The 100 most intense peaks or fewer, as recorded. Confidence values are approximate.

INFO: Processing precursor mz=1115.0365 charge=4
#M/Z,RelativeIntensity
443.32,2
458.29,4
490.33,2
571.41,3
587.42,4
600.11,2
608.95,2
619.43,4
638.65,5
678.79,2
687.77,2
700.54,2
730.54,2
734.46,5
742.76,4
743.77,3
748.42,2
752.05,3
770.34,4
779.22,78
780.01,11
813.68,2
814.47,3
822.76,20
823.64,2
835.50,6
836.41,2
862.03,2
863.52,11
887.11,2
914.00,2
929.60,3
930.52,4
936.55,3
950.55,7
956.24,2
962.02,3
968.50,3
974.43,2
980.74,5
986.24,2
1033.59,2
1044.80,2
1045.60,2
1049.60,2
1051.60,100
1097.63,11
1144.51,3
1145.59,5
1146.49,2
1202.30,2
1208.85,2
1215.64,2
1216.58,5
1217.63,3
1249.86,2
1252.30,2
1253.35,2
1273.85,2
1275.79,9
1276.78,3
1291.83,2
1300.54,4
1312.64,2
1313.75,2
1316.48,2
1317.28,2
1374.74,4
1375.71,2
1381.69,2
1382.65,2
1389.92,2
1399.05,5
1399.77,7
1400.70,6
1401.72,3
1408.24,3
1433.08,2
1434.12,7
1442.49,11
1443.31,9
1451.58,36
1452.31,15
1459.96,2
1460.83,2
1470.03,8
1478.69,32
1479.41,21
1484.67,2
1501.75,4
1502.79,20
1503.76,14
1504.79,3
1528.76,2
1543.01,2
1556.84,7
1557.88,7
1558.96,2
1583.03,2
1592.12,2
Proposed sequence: (tmt)-NVQQDN(deam)SEAGTQPQVQTDAQQTSQSPPSPELTSEENK(tmt)
Chance of being right: 0.70
Other contenders: (tmt)-NVQQ(deam)DNSEAGTQPQVQTDAQQTSQSPPSPELTSEENK(tmt) [0.10]
Protein match: Heat shock protein 105 kDa (HSPH1, Q92598) | Protein positions: 530-566
What each peak is (best match): 571.41 b3, 619.43 y3, 748.42 y4, 779.22 y12++, 814.47 b5, 822.76 y13++, 835.50 y5, 836.41 y5 isotope, 929.60 b6, 936.55 y6, 1145.59 b8, 1146.49 b8 isotope, 1216.58 b9, 1217.63 b9 isotope, 1275.79 y9, 1276.78 y9 isotope, 1374.74 b11, 1375.71 b11 isotope, 1442.49 b25-H2O++, 1451.58 b25++, 1478.69 y25++, 1502.79 b12, 1503.76 b12 isotope, 1556.84 y12, 1557.88 y12 isotope

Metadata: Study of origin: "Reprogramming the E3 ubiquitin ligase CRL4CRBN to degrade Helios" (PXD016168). Taxonomy: Homo sapiens. The sample: run type: fraction series; strain: Jurkat; material: cells; health: T-cell acute lymphoblastic leukemia cell line; time: 4 hours; tmt channels: vehicle (DMSO) x3, ALV1 1 µM, ALV2 1 µM; fraction: 11. Digestion of the proteins employed trypsin. Spectra from Orbitrap Fusion Lumos, fragmentation method CID. Fragment masses are of low resolution, good to about 0.5 m/z.